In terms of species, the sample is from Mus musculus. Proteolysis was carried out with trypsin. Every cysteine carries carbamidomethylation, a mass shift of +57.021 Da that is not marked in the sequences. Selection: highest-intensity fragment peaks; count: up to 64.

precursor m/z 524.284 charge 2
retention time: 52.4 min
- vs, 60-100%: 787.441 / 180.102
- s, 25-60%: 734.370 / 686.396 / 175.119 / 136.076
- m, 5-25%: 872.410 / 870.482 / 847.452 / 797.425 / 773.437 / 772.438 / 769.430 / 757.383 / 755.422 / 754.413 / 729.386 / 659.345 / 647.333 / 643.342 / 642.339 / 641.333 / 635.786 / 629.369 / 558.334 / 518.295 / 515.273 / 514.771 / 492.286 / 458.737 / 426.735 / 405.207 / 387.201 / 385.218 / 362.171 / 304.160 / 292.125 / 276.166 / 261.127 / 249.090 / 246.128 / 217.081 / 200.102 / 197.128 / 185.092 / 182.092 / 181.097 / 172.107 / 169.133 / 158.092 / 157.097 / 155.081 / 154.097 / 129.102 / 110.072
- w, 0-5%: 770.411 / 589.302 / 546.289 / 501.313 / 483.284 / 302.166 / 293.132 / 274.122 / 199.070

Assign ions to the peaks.
y1 = 175.119; y4 = 501.313; y5 = 558.334; y6 = 629.369; y7 = 686.396; y8 = 787.441; b2 = 261.127; b3 = 362.171; y1-NH3 = 158.092; y8-H2O = 769.430; y8-NH3 = 770.411; y8-H2O++ = 385.218; y9-CH4SO = 870.482; y9-H2O++ = 458.737; b2-CH4SO = 197.128; prec-CH4SO++ = 492.286; prec-H2O++ = 515.273

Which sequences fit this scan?
LM[+15.9949]TGAGNVLR
Reliability: 99%
Probable co-eluting peptide: QALSEIETR, 2+, precursor 523.78. Ions: b2 = 200.102; y2 = 276.166; y3 = 405.207; y4 = 518.295; y5 = 647.333; y6 = 734.370; y7 = 847.452